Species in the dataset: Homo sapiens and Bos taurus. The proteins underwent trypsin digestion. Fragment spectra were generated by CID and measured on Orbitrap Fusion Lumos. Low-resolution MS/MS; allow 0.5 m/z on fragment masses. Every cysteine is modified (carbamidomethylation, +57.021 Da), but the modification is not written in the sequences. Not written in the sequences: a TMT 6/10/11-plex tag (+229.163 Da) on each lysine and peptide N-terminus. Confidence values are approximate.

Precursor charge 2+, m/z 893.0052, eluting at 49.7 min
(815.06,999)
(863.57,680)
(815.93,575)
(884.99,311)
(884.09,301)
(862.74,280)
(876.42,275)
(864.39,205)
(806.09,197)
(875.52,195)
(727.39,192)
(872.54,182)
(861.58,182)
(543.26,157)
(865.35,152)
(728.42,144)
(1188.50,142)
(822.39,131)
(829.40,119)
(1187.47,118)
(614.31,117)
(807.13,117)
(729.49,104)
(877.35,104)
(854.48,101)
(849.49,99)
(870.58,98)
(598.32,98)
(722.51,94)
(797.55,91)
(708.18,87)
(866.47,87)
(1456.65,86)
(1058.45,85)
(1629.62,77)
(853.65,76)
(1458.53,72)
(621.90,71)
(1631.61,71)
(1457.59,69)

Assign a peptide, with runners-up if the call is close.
{"AIEALHGHELRPGR": "99%"}

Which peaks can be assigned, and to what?
598.32 (y5) | 1058.45 (y9) | 621.90 (y11^2) | 543.26 (b3) | 614.31 (b4) | 1187.47 (b9) | 1456.65 (b11) | 806.09 (b13^2) | 727.39 (y6 or b5) | 864.39 (y7 or b6) | 884.09 (precursor-H2O^2) | 884.99 (precursor-NH3^2) | 1457.59 (b11 M+1)

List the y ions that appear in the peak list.
y5, y9 and y11.

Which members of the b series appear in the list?
b3, b4, b9, b11 and b13.